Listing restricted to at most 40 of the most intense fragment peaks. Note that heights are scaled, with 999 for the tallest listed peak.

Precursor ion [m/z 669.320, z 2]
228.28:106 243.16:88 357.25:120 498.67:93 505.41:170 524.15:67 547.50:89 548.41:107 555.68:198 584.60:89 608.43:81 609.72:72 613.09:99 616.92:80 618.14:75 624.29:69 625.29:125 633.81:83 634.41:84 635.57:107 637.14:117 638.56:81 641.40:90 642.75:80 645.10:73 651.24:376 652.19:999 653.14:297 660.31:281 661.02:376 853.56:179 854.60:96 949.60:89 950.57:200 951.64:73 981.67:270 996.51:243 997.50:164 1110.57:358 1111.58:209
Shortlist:
* NLEQSNFTAGEK (0.90)
Mods: none | Formula: C56H88N16O22 | Explained intensity: 48% | Protein: Swt1-like HEPN domain-containing protein (SAMN02745229_01207, A0A1M5WZS4) | Taxon: Butyrivibrio fibrisolvens | Order taken from the database: N1-L2, S5-N6, T8-K12
Peaks accounted for: b2 at 228.28 | b3 at 357.25 | y5 at 505.41 | y6-H2O at 634.41 | y6 at 652.19 | y6 isotope at 653.14 | precursor-H2O++ at 660.31 | y8 at 853.56 | y8 isotope at 854.60 | y9 at 981.67 | y10 at 1110.57 | y10 isotope at 1111.58

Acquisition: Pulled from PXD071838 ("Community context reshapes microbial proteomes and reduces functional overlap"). For digestion, trypsin was used. Spectra were acquired by CID fragmentation. MS2 resolution: low (0.5 m/z tolerance).